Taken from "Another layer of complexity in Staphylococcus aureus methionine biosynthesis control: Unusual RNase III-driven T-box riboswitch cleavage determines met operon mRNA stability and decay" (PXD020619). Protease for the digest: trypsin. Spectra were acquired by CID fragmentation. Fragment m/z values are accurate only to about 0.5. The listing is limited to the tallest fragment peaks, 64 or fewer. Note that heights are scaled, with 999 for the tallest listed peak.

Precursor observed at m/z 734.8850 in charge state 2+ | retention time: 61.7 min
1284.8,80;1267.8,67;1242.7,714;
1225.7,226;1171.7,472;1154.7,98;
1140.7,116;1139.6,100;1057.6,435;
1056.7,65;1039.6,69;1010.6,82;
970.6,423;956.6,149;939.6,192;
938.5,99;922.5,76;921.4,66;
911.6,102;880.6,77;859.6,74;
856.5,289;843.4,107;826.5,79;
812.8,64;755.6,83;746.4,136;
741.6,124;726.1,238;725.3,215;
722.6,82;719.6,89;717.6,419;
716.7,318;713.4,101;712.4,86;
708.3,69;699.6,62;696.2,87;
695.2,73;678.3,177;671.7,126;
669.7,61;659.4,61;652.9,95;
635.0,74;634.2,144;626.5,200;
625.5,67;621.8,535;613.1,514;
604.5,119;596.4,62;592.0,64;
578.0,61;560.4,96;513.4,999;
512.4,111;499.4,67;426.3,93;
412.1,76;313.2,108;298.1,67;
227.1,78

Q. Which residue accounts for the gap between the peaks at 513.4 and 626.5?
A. Taking the difference yields 113.1, in agreement with leucine or isoleucine (L/I), residue mass 113.1.

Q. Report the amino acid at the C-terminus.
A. Residue: arginine (R).

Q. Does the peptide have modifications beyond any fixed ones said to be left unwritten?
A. Yes (a heavy SILAC label on R13).

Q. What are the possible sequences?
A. IIANSNDDISLQR(+10) (confidence 99%)

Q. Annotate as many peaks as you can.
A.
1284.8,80 [b12+];1267.8,67 [b12-NH3+];1242.7,714 [y11+];
1225.7,226 [y11-NH3+];1171.7,472 [y10+];1154.7,98 [y10-NH3+];
1140.7,116 [?];1139.6,100 [b11-NH3+];1057.6,435 [y9+];
1056.7,65 [?];1039.6,69 [y9-H2O+];1010.6,82 [?];
970.6,423 [y8+];956.6,149 [b9+];939.6,192 [b9-NH3+];
938.5,99 [b9-H2O+];922.5,76 [?];921.4,66 [?];
911.6,102 [?];880.6,77 [?];859.6,74 [?];
856.5,289 [y7+];843.4,107 [b8+];826.5,79 [b8-NH3+];
812.8,64 [?];755.6,83 [?];746.4,136 [?];
741.6,124 [y6+];726.1,238 [p-H2O++];725.3,215 [?];
722.6,82 [?];719.6,89 [?];717.6,419 [?];
716.7,318 [?];713.4,101 [?];712.4,86 [?];
708.3,69 [?];699.6,62 [?];696.2,87 [?];
695.2,73 [?];678.3,177 [?];671.7,126 [?];
669.7,61 [?];659.4,61 [?];652.9,95 [?];
635.0,74 [?];634.2,144 [?];626.5,200 [y5+];
625.5,67 [?];621.8,535 [y11++];613.1,514 [y11-H2O++];
604.5,119 [?];596.4,62 [b6-NH3+];592.0,64 [?];
578.0,61 [?];560.4,96 [?];513.4,999 [y4+];
512.4,111 [?];499.4,67 [b5+];426.3,93 [y3+];
412.1,76 [?];313.2,108 [y2+];298.1,67 [?];
227.1,78 [?]

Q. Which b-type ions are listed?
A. b5, b8, b9 and b12.

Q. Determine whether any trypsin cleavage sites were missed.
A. Zero.

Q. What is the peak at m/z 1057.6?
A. It is y9+ at m/z 1057.6: the last 9 residues (SNDDISLQR), charge 1+.